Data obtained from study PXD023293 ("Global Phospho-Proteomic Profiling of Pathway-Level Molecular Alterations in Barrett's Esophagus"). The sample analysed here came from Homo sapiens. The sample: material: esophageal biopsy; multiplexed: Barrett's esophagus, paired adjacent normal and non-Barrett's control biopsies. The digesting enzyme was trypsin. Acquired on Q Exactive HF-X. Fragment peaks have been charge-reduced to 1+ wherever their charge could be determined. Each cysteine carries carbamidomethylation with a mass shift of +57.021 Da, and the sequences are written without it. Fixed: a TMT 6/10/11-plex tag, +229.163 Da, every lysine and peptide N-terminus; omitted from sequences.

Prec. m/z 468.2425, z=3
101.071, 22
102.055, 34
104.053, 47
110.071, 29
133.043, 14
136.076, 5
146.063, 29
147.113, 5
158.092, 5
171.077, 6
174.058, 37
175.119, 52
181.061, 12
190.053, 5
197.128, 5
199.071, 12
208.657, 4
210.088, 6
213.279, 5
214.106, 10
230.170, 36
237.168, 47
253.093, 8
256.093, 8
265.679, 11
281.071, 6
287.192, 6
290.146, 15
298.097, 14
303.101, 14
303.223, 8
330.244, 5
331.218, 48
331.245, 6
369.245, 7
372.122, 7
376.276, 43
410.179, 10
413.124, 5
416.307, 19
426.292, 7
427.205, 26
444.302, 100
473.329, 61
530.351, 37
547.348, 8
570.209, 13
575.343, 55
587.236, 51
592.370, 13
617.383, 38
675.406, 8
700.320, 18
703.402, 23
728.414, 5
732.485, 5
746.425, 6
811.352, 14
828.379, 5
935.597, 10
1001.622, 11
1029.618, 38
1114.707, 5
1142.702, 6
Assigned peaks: 101.071 imm(Q), 104.053 imm(M), 110.071 imm(H), 133.043 imm(C(cam)), 158.092 y1-NH3, 175.119 y1, 214.106 y3^2, 230.170 cleaved tag, 253.093 internal-HD, 290.146 y2, 298.097 internal-CH, 303.223 a1, 331.218 b1, 410.179 y3-NH3, 413.124 internal-CHD, 416.307 a2, 426.292 b2-H2O, 427.205 y3, 444.302 b2, 547.348 a3, 570.209 y4-NH3, 575.343 b3, 587.236 y4, 675.406 a4, 700.320 y5, 703.402 b4, 811.352 y6-NH3, 828.379 y6
Ranking:
1) TIMQLCHDR [0.99]
Mods: only the fixed ones
Formula: C55[13C]4H100N17[15N]O17S2
Error: -0.2 ppm
Matched intensity: 54%
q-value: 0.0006
From protein: DNA-directed RNA polymerases I, II, and III subunit RPABC1 (POLR2E, P19388)
Precursor neutral mass: 1401.706 Da
Order not fixed by the main ion series: none